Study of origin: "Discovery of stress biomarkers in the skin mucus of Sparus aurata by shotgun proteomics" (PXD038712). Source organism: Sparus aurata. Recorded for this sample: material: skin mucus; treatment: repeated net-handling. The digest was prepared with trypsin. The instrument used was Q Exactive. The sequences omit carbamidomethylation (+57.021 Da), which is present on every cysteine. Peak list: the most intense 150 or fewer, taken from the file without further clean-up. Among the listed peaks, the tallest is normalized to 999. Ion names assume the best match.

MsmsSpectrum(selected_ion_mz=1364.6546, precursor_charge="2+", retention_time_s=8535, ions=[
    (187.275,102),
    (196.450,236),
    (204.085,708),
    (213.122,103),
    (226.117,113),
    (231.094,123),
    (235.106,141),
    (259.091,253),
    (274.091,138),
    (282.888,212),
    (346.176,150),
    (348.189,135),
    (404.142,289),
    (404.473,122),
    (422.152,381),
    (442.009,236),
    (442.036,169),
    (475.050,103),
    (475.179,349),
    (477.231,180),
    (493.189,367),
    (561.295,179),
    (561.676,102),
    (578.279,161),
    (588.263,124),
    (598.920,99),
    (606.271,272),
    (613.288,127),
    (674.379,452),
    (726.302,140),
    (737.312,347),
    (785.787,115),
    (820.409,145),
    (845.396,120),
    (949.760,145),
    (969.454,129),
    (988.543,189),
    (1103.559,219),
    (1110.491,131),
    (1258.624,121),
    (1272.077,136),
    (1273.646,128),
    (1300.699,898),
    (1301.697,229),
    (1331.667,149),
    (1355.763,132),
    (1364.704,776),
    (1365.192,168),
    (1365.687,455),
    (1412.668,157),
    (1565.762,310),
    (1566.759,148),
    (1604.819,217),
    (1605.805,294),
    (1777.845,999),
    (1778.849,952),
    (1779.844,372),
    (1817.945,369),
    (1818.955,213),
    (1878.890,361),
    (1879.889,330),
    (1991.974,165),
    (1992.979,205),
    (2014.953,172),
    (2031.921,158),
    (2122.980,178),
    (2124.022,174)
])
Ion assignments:
mz,ion
561.295,y5
674.379,y6
988.543,y9
1103.559,y10
1565.762,y14
1777.845,y16
1878.890,y17
1991.974,y18
259.091,b2
422.152,b3
493.189,b4
606.271,b5
737.312,b6
404.142,b3-H2O
475.179,b4-H2O
588.263,b5-H2O
231.094,a2
578.279,a5
235.106,internal-YA
346.176,internal-MLT
348.189,internal-YAI
477.231,internal-EYAI
1566.759,y14 M+1
1778.849,y16 M+1
1779.844,y16 M+2
1879.889,y17 M+1
1992.979,y18 M+1
ID: EEYAIMLTPDGELYDNSIIQSAQK
Assignment confidence: near certain
Molecular formula: C119H186N28O43S | Calculated mass: 2727.2949 Da | Mass error: -0.1 ppm | Share of listed intensity explained: 49% | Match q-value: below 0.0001 | Protein: GCN1 activator of EIF2AK4 (GCN1, A0A671VTA2) | Taxon: Sparus aurata